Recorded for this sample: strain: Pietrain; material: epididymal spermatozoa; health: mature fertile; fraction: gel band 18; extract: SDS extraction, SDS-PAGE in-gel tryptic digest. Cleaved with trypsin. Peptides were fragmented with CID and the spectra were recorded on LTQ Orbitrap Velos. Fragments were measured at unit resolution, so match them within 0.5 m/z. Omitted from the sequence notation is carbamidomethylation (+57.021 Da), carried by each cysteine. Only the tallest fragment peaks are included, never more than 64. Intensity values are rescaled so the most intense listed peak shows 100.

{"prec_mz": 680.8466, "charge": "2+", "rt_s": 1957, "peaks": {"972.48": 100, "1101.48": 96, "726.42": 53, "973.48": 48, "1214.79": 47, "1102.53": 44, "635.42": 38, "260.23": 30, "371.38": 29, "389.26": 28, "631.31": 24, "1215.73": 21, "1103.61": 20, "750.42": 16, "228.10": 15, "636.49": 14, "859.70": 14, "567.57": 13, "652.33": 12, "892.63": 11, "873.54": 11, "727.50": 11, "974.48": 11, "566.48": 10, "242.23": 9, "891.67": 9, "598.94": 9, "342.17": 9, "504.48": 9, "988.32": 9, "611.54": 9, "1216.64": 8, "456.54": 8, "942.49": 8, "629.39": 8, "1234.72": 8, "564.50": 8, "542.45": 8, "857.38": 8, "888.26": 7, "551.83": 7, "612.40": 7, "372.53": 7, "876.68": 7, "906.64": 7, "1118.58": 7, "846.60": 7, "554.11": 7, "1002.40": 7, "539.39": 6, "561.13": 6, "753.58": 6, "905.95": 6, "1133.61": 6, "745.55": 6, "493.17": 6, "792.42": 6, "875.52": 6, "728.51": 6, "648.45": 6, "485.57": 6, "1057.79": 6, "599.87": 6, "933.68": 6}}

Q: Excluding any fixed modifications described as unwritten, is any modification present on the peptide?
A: None.

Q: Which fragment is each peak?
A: b2 228.10; y2-H2O 242.23; y2 260.23; b3 342.17; y3 389.26; y4 504.48; y9++ 567.57; y10++ 631.31; y5 635.42; y5 isotope 636.49; b6 726.42; b6 isotope 727.50; y6 750.42; b7 857.38; b8 972.48; b8 isotope 973.48; b9 1101.48; b9 isotope 1102.53; y9 1133.61; b10 1214.79; b10 isotope 1215.73

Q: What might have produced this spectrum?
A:
* VQNIRDMDELK (prob. 99%)

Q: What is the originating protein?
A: Thioredoxin domain-containing protein 8 (TXNDC8, A0A8D0J108), residues 2 to 12.

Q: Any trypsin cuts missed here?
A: n = 1; after R5.

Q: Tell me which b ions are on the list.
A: b2, b3, b6, b7, b8, b9 and b10.